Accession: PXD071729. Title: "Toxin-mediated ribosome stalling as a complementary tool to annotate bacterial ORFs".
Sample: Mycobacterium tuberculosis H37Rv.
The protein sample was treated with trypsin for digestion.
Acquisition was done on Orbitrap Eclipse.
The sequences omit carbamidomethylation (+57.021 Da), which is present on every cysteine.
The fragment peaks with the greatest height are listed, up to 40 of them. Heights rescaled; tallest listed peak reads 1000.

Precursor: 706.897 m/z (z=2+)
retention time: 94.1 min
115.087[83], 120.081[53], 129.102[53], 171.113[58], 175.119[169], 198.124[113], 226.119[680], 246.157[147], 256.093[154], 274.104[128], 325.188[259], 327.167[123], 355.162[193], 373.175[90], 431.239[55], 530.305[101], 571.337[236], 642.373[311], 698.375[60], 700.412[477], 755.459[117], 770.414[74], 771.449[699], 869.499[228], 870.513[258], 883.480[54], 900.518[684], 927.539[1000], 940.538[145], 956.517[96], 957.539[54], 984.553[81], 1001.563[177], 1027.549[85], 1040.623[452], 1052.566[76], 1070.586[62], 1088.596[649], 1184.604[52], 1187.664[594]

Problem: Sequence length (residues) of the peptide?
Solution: Number of residues: 15.

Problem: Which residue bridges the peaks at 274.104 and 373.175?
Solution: The gap comes to 99.071. The residue that fits is valine (V), residue mass 99.068.

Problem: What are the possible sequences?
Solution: ADSVLGVAGLVNAAR
Estimated confidence: 99%
Lower-ranked matches: none close

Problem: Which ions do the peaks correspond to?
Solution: 927.539 (y10), 771.449 (y8), 700.412 (y7), 1040.623 (y11), 870.513 (y9), 355.162 (b4-H2O), 175.119 (y1), 256.093 (b3-H2O), 246.157 (y2), 274.104 (b3), 530.305 (y5), 373.175 (b4), 770.414 (b9), 171.113 (int LG), 431.239 (y4)
Likely interfering peptide: LDDEANIAPWLR, 2+, precursor 706.86. Ions: 571.337 (y4), 642.373 (y5), 755.459 (y6), 869.499 (y7), 940.538 (y8), 1184.604 (y10)